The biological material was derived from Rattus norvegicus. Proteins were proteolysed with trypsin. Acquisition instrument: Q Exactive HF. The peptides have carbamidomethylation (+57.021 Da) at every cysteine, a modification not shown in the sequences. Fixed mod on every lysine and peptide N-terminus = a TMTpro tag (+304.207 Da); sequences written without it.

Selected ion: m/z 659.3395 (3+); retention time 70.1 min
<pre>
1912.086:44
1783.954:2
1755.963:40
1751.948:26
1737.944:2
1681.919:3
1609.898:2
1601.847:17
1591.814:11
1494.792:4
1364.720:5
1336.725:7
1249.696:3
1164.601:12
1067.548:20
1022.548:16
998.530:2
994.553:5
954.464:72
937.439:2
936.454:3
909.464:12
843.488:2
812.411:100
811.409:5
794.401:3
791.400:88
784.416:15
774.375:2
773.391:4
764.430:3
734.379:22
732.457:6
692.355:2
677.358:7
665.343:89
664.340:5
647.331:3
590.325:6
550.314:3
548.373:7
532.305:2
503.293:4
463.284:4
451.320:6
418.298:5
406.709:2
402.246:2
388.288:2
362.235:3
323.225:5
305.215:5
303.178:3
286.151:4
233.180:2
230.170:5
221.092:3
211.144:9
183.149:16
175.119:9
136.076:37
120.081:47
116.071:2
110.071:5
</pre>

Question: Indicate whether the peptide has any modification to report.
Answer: None.

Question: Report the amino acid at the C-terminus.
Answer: That is arginine (R).

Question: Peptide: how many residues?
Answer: The peptide is 16 residues long.

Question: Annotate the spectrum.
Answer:
- y1 +R, 175.119
- y2 +Q, 303.178
- y3 +V, 402.246
- y4 +T, 503.293
- y5 +S, 590.325
- y6 +S, 677.358
- y7 +G, 734.379
- y8 +G, 791.400
- y9 +Y, 954.464
- y10 +L, 1067.548
- y11 +P, 1164.601
- b1 +G, 362.235
- b2 +T, 463.284
- b3 +S, 550.314
- b4 +D, 665.343
- b5 +F, 812.411
- b6 +P, 909.464
- b7 +L, 1022.548
- y2-NH3, 286.151
- y8-H2O, 773.391
- y8-NH3, 774.375
- y9-H2O, 936.454
- y9-NH3, 937.439
- b3-H2O, 532.305
- b4-H2O, 647.331
- b5-H2O, 794.401
- a5, 784.416
- a7, 994.553
- internal PL-CO, 183.149
- internal PL, 211.144
- internal YG, 221.092
- immonium F, 120.081
- immonium Y, 136.076
- intact tag, 305.215

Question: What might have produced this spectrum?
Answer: GTSDFPLYGGSSTVQR
Confidence in the match: firm

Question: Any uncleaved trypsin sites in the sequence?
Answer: It has none.